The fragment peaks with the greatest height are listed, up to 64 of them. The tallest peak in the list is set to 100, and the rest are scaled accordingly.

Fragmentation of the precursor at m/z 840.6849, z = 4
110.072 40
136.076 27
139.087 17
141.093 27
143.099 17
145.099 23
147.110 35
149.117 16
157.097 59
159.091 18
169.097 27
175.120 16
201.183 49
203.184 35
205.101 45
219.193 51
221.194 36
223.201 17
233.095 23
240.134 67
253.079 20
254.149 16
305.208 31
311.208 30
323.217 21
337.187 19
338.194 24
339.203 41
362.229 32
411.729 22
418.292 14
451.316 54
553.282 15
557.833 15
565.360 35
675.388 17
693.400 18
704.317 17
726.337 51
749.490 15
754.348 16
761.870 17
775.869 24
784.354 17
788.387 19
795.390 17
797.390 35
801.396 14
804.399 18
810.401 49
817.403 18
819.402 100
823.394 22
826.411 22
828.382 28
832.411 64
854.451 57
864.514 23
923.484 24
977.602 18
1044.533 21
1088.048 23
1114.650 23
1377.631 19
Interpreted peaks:
int. PAA	240.134
y1	451.316
a2	205.101
int. PAAV	339.203
H immonium	110.072
y2	565.360
y14 2+	923.484
y18 2+	1088.048
y7	1114.650
y5	864.514
b2	233.095
y17 2+	1044.533
y6	977.602
int. VPG	254.149
y4	749.490
b6-H2O	553.282
y7 2+	557.833
Top candidate: TMPAAVPGVTFLSGGQSEEEASVHLDAINK[iTRAQ8plex] - 0.90
Modified residues: an iTRAQ 8-plex tag on K30; Formula: C139[13C]7H235N38[15N]O49S; Theoretical neutral mass: 3358.7022 Da; Intensity explained: 27%; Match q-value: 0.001; Observed mass: 3358.710 Da; Order not shown by the fragments: T1-M2, P3-L12, G14-Q16, S17-V23, A27-I28

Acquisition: The biological source of the sample is Penaeus vannamei. Conditions of this sample: material: hepatopancreas; treatment: white spot syndrome virus infection; time: 12 h post infection. The digest was prepared with trypsin. The peptides were measured on Q Exactive HF.